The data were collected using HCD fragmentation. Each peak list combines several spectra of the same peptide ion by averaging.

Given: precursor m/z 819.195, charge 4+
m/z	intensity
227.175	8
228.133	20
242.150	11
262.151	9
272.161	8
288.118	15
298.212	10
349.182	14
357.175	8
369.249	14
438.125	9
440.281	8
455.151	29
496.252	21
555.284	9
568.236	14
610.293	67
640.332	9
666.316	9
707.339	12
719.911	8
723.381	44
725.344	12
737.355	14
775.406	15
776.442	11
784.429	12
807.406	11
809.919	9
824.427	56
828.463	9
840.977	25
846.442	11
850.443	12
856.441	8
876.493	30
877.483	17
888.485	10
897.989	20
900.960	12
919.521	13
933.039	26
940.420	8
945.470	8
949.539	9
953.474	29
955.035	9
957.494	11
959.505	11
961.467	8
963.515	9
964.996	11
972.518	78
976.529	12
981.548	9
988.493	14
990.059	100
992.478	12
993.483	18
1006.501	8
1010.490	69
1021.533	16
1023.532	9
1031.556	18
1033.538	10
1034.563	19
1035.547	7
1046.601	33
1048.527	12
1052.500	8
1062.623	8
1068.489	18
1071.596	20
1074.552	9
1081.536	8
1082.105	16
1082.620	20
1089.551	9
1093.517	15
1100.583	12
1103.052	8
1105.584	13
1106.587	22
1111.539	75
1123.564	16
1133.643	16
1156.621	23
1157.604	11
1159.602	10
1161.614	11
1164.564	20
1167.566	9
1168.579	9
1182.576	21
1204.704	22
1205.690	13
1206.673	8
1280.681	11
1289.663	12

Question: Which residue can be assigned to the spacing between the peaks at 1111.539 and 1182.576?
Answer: Difference 71.037, in line with alanine (A) (residue mass 71.037).

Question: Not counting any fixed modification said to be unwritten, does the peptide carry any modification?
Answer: No, none to report.

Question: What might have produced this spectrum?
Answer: ALSSLNIIHIAAPHLEALNIATGETINFSSR
ID confidence: 0.90

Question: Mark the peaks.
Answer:
b19(2+): 990.059
y27(3+): 972.518
y10: 1111.539
y9: 1010.490
y5: 610.293
y7: 824.427
y6: 723.381
b20(2+): 1046.601
b17(2+): 876.493
y8: 953.474
b18(2+): 933.039
b16(2+): 840.977
y21(2+): 1106.587
b12: 1204.704
y4: 496.252
y11: 1182.576
b21(2+) 13C: 1082.620
int. LN: 228.133
y11-18: 1164.564
b21(2+): 1082.105
y10-18: 1093.517
int. TGE: 288.118
y3: 349.182
b12 13C: 1205.690
y9-18: 992.478
y7-17: 807.406
b15(2+): 776.442
b19-17(2+): 981.548
y2: 262.151
b9: 949.539
b3: 272.161
b10: 1062.623
b14(2+): 719.911
b12 13C2: 1206.673
int. II: 227.175
y19(2+): 1035.547

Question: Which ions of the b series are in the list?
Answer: b3, b9, b10, b12, b14, b15, b16, b17, b18, b19, b20 and b21.